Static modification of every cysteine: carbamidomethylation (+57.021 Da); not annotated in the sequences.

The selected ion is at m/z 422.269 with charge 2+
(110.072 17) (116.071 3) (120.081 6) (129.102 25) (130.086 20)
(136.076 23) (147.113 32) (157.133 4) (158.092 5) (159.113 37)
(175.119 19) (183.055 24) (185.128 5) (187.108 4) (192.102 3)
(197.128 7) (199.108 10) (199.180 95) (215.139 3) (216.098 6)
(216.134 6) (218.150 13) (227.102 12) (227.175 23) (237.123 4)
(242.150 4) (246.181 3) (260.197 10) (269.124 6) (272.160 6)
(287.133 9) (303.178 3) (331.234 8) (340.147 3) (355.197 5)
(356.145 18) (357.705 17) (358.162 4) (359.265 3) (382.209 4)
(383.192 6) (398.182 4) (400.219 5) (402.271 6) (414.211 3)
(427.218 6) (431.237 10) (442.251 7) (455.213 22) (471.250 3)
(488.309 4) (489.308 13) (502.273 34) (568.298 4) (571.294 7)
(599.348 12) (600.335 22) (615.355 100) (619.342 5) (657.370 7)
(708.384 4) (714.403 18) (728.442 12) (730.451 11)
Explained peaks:
m/z 129.102: y1-H2O
m/z 130.086: y1-NH3
m/z 147.113: y1
m/z 199.180: a2
m/z 218.150: y2
m/z 227.175: b2
m/z 269.124: int. QSA-H2O
m/z 272.160: int. SAL
m/z 287.133: int. QSA
m/z 331.234: y3
m/z 400.219: int. LQSA
m/z 402.271: y4
m/z 489.308: y5
m/z 599.348: y6-H2O
m/z 600.335: y6-NH3
m/z 730.451: y7
Call: LLQSALAK
Confidence in the match: very strong
Calculated monoisotopic mass: 842.5226 Da; Matched intensity: 36%; Backbone bonds with an ion: 7 of 7; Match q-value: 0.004; Neutral mass: 842.523 Da

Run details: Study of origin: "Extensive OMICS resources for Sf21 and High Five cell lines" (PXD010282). The study's record names Spodoptera frugiperda and Trichoplusia ni. Experimental condition: strain: Sf21; material: cells; extract: tryptic peptides, high pH reversed-phase prefractionated; method: MaxQuant Andromeda peak list, HCD FTMS. Proteolysis: trypsin. The software merged each recognised isotope cluster into one peak at charge 1.